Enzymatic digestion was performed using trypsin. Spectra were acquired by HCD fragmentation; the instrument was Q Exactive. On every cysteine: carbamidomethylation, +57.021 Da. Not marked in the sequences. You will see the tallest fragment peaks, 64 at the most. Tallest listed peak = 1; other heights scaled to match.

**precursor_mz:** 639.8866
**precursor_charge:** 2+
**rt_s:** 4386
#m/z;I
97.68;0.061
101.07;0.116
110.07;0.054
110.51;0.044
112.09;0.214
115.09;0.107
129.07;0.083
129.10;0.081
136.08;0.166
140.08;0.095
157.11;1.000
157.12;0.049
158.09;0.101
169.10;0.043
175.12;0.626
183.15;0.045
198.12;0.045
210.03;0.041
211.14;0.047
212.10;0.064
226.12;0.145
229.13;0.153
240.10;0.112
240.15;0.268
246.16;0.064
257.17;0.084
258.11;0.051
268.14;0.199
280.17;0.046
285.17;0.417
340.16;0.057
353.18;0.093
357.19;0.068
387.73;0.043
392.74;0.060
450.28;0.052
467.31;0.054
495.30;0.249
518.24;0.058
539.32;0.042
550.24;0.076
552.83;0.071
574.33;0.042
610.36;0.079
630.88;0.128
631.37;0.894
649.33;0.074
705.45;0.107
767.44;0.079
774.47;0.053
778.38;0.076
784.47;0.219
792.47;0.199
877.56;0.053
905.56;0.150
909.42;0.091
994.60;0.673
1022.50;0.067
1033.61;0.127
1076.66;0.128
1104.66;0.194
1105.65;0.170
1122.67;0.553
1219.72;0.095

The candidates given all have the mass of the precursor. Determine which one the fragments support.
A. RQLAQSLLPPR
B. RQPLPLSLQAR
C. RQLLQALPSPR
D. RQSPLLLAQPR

It's B: RQPLPLSLQAR.

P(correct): 99%
Ions assigned: 157.11 is y1-H2O, 631.37 is p-NH3^2, 994.60 is y9, 175.12 is y1, 1122.67 is y10, 285.17 is b2, 495.30 is b4, 784.47 is y7, 112.09 is immonium R-NH3, 792.47 is b7, 268.14 is b2-NH3, 1104.66 is b10, 1105.65 is y10-NH3, 229.13 is y2-NH3, 905.56 is b8, 226.12 is internal-QP, 1076.66 is a10, 630.88 is p-H2O^2, 1033.61 is b9, 101.07 is immonium Q, 705.45 is b6, 158.09 is y1-NH3, 257.17 is a2, 610.36 is internal-PLSLQA, 767.44 is y7-NH3, 552.83 is b10^2, 357.19 is y3-NH3, 246.16 is y2, 392.74 is y7^2, 467.31 is a4, 877.56 is a8, 774.47 is b7-H2O, 211.14 is internal-PL, 183.15 is internal-PL-CO, 198.12 is internal-QP-CO, 387.73 is b7-H2O^2, 539.32 is internal-PLSLQ, 574.33 is y5